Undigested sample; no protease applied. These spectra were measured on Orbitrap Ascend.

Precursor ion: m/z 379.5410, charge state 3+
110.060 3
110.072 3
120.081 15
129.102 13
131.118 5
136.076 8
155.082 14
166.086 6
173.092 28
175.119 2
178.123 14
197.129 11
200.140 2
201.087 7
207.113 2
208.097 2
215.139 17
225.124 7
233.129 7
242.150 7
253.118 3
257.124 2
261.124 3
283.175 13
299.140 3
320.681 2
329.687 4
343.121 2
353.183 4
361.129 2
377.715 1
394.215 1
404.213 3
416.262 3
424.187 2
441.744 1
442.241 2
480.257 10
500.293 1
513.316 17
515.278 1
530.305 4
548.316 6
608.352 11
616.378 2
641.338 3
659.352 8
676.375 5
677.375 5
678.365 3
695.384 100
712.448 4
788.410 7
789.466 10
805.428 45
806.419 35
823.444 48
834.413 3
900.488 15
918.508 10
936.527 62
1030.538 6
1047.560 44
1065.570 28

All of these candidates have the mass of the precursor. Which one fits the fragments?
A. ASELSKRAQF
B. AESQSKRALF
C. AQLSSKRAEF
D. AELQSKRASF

Choice D (AELQSKRASF).

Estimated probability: 0.99
Explained peaks:
mz,ion
120.081,Imm-F
166.086,y1
173.092,a2
201.087,b2
242.150,int LQ
253.118,y2
480.257,y4
500.293,int QSKR
608.352,y5
677.375,y6-18
678.365,y6-17
695.384,y6
805.428,y7-18
806.419,y7-17
823.444,y7
936.527,y8
1047.560,y9-18
1065.570,y9
Probably mixed in: PYYAKPAAVR, charge 3, m/z 379.21; its peaks: y1 175.119, b2 261.124, y4 416.262, b3 424.187, y5 513.316, y7 712.448